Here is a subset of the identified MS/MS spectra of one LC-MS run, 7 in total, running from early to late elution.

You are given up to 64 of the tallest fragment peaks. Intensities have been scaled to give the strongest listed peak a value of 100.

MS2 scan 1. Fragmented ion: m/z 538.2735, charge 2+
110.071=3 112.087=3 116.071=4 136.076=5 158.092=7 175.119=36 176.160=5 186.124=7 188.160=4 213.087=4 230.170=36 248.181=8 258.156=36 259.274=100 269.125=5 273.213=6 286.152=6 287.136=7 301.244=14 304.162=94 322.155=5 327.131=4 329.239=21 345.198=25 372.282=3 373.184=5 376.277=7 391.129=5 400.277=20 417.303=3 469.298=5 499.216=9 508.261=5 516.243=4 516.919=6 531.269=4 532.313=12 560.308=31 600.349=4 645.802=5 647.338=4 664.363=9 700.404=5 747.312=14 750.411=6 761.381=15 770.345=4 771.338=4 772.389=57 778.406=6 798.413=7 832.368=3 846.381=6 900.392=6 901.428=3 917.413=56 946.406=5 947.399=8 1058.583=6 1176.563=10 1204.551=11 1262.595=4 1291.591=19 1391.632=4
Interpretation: [TMT6plex]-VAC[Carbamidomethyl]PDER
Conf.: confident
Mass error: -0.6 ppm
Explained intensity: 45%
Bond coverage: 5 of 6
Assignments:
| m/z | ion |
|---|---|
| 175.119 | y1+ |
| 304.162 | y2+ |
| 516.243 | y4+ |
| 747.312 | y6+ |
| 329.239 | b1+ |
| 400.277 | b2+ |
| 560.308 | b3+ |
| 772.389 | b5+ |
| 901.428 | b6+ |
| 158.092 | y1-NH3+ |
| 286.152 | y2-H2O+ |
| 287.136 | y2-NH3+ |
| 499.216 | y4-NH3+ |
| 301.244 | a1+ |
| 372.282 | a2+ |
| 532.313 | a3+ |
| 213.087 | int(PD) |
| 112.087 | Imm-R-NH3 |
| 230.170 | cleaved tag |

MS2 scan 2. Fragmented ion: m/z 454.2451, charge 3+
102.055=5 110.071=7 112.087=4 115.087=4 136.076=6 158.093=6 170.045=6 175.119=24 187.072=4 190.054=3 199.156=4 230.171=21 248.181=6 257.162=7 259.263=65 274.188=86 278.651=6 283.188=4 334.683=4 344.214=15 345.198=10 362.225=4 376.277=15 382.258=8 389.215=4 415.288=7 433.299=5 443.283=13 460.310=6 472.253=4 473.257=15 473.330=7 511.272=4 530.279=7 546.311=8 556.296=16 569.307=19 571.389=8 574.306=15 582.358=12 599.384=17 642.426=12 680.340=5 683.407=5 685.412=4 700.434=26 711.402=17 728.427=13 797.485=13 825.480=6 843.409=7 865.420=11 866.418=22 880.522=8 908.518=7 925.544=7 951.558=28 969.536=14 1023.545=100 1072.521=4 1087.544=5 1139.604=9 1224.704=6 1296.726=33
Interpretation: [TMT6plex]-NVREPM[Oxidation]DVR
Conf.: confident
Mass error: +0.2 ppm
Explained intensity: 52%
Bond coverage: 8 of 8
Assignments:
| m/z | ion |
|---|---|
| 175.119 | y1+ |
| 274.188 | y2+ |
| 389.215 | y3+ |
| 344.214 | b1+ |
| 443.283 | b2+ |
| 599.384 | b3+ |
| 728.427 | b4+ |
| 825.480 | b5+ |
| 1087.544 | b7+ |
| 158.093 | y1-NH3+ |
| 257.162 | y2-NH3+ |
| 472.253 | y4-CH4SO+ |
| 569.307 | y5-CH4SO+ |
| 582.358 | b3-NH3+ |
| 711.402 | b4-NH3+ |
| 908.518 | b6-CH4SO+ |
| 1023.545 | b7-CH4SO+ |
| 415.288 | a2+ |
| 571.389 | a3+ |
| 700.434 | a4+ |
| 797.485 | a5+ |
| 102.055 | Imm-E |
| 112.087 | Imm-R-NH3 |
| 230.171 | cleaved tag |

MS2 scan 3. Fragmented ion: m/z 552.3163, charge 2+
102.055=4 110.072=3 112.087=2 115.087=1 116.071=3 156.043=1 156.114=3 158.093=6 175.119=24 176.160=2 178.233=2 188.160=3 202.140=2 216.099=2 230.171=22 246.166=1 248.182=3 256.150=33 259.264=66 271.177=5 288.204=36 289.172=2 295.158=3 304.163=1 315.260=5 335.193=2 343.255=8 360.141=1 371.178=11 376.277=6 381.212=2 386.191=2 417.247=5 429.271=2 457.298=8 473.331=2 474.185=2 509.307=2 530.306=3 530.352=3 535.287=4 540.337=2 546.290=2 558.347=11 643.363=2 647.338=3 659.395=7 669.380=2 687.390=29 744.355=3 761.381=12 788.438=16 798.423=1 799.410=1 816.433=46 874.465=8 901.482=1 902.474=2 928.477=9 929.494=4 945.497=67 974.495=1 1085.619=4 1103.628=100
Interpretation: [TMT6plex]-LNTEEIR
Conf.: confident
Mass error: -0.4 ppm
Explained intensity: 58%
Bond coverage: 6 of 6
Assignments:
| m/z | ion |
|---|---|
| 175.119 | y1+ |
| 288.204 | y2+ |
| 417.247 | y3+ |
| 546.290 | y4+ |
| 647.338 | y5+ |
| 761.381 | y6+ |
| 343.255 | b1+ |
| 457.298 | b2+ |
| 558.347 | b3+ |
| 687.390 | b4+ |
| 816.433 | b5+ |
| 158.093 | y1-NH3+ |
| 271.177 | y2-NH3+ |
| 744.355 | y6-NH3+ |
| 540.337 | b3-H2O+ |
| 669.380 | b4-H2O+ |
| 798.423 | b5-H2O+ |
| 799.410 | b5-NH3+ |
| 315.260 | a1+ |
| 530.352 | a3+ |
| 659.395 | a4+ |
| 788.438 | a5+ |
| 1103.628 | p+ |
| 360.141 | int(TEE) |
| 474.185 | int(NTEE) |
| 102.055 | Imm-E |
| 112.087 | Imm-R-NH3 |
| 230.171 | cleaved tag |

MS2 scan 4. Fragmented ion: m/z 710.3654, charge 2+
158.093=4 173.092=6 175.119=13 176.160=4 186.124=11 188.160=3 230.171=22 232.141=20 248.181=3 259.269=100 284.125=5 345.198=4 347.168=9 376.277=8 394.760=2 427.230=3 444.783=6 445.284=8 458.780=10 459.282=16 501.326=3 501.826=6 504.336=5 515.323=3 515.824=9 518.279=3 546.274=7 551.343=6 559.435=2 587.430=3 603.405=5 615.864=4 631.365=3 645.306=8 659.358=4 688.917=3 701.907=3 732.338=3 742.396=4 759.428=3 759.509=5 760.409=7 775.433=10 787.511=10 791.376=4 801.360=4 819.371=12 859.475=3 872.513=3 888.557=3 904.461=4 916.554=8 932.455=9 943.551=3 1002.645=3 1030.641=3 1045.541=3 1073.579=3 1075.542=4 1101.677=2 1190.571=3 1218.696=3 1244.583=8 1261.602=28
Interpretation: [TMT6plex]-GNEDSSLLAER
Conf.: fairly confident
Mass error: -2.9 ppm
Explained intensity: 20%
Bond coverage: 6 of 10
Assignments:
| m/z | ion |
|---|---|
| 175.119 | y1+ |
| 775.433 | y7+ |
| 645.306 | b4+ |
| 732.338 | b5+ |
| 819.371 | b6+ |
| 932.455 | b7+ |
| 1045.541 | b8+ |
| 158.093 | y1-NH3+ |
| 801.360 | b6-H2O+ |
| 791.376 | a6+ |
| 904.461 | a7+ |
| 230.171 | cleaved tag |

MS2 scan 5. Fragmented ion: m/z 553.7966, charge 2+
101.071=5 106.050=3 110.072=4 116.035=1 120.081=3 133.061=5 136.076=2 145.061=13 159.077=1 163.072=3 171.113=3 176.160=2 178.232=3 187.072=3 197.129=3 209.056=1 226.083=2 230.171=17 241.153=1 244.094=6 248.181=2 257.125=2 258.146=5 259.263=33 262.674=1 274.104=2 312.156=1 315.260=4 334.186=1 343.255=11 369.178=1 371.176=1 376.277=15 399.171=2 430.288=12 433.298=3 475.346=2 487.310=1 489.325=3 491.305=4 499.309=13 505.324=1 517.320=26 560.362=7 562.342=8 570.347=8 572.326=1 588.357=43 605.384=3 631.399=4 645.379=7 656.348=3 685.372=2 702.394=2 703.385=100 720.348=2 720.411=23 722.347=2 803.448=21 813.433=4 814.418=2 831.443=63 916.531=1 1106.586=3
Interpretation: [TMT6plex]-LSSADQLGS
Conf.: confident
Mass error: -2.9 ppm
Explained intensity: 71%
Bond coverage: 8 of 8
Assignments:
| m/z | ion |
|---|---|
| 106.050 | y1+ |
| 163.072 | y2+ |
| 343.255 | b1+ |
| 430.288 | b2+ |
| 517.320 | b3+ |
| 588.357 | b4+ |
| 703.385 | b5+ |
| 831.443 | b6+ |
| 145.061 | y2-H2O+ |
| 258.146 | y3-H2O+ |
| 499.309 | b3-H2O+ |
| 570.347 | b4-H2O+ |
| 685.372 | b5-H2O+ |
| 813.433 | b6-H2O+ |
| 814.418 | b6-NH3+ |
| 315.260 | a1+ |
| 489.325 | a3+ |
| 560.362 | a4+ |
| 803.448 | a6+ |
| 1106.586 | p+ |
| 159.077 | int(SA) |
| 171.113 | int(LG) |
| 187.072 | int(AD) |
| 244.094 | int(DQ) |
| 274.104 | int(SAD) |
| 101.071 | Imm-Q |
| 230.171 | cleaved tag |

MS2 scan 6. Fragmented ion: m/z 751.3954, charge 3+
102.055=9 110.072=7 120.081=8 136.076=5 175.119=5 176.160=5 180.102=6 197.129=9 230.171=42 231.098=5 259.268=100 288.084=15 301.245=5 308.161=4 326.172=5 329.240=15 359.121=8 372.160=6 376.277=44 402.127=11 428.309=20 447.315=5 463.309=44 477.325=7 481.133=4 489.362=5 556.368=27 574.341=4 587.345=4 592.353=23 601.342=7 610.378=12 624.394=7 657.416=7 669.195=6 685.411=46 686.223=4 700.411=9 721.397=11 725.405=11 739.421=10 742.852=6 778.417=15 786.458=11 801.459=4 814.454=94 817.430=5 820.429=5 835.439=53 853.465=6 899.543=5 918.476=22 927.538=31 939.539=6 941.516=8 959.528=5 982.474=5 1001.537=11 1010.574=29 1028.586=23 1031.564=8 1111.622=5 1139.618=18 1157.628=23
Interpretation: [TMT6plex]-VVQEELTELM[Oxidation]GGEESK[TMT6plex]
Conf.: confident
Mass error: -0.7 ppm
Explained intensity: 65%
Bond coverage: 15 of 15
Assignments:
| m/z | ion |
|---|---|
| 376.277 | y1+ |
| 463.309 | y2+ |
| 592.353 | y3+ |
| 721.397 | y4+ |
| 778.417 | y5+ |
| 835.439 | y6+ |
| 982.474 | y7+ |
| 329.240 | b1+ |
| 428.309 | b2+ |
| 556.368 | b3+ |
| 685.411 | b4+ |
| 814.454 | b5+ |
| 927.538 | b6+ |
| 1028.586 | b7+ |
| 1157.628 | b8+ |
| 574.341 | y3-H2O+ |
| 817.430 | y6-H2O+ |
| 918.476 | y7-CH4SO+ |
| 1031.564 | y8-CH4SO+ |
| 1010.574 | b7-H2O+ |
| 1139.618 | b8-H2O+ |
| 301.245 | a1+ |
| 657.416 | a4+ |
| 786.458 | a5+ |
| 899.543 | a6+ |
| 231.098 | int(TE) |
| 102.055 | Imm-E |
| 230.171 | cleaved tag |

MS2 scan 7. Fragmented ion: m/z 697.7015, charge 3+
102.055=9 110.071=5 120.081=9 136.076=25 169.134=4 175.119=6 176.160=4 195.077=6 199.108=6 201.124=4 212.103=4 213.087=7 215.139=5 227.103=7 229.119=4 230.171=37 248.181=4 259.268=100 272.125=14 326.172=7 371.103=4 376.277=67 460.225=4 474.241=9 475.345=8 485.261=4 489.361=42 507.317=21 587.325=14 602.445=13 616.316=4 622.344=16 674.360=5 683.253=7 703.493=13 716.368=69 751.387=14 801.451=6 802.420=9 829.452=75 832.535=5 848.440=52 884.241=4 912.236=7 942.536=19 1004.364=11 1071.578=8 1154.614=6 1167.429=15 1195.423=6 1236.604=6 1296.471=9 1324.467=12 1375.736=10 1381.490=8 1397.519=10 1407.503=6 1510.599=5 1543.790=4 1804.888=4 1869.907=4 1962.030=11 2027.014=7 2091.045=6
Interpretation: [TMT6plex]-EDLELIETAPEDMK[TMT6plex]
Conf.: confident
Mass error: -1.5 ppm
Explained intensity: 50%
Bond coverage: 11 of 13
Assignments:
| m/z | ion |
|---|---|
| 376.277 | y1+ |
| 507.317 | y2+ |
| 622.344 | y3+ |
| 751.387 | y4+ |
| 848.440 | y5+ |
| 1375.736 | y10+ |
| 474.241 | b2+ |
| 587.325 | b3+ |
| 716.368 | b4+ |
| 829.452 | b5+ |
| 942.536 | b6+ |
| 1071.578 | b7+ |
| 1154.614 | b8-H2O+ |
| 199.108 | int(PE-CO) |
| 201.124 | int(DL-CO) |
| 227.103 | int(PE) |
| 229.119 | int(DL) |
| 485.261 | int(ELIE) |
| 102.055 | Imm-E |
| 230.171 | cleaved tag |

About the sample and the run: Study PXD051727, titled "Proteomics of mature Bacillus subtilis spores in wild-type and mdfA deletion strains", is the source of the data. Species: Bacillus subtilis PY79. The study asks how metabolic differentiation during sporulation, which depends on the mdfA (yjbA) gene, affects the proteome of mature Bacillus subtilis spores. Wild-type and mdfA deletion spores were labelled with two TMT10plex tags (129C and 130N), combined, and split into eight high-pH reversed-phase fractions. Recorded for this sample: strain: PY79; material: mature spores; extract: high pH reversed-phase peptide fraction; fraction: 1. Protein digestion was performed with trypsin. Acquisition was done on Orbitrap Fusion.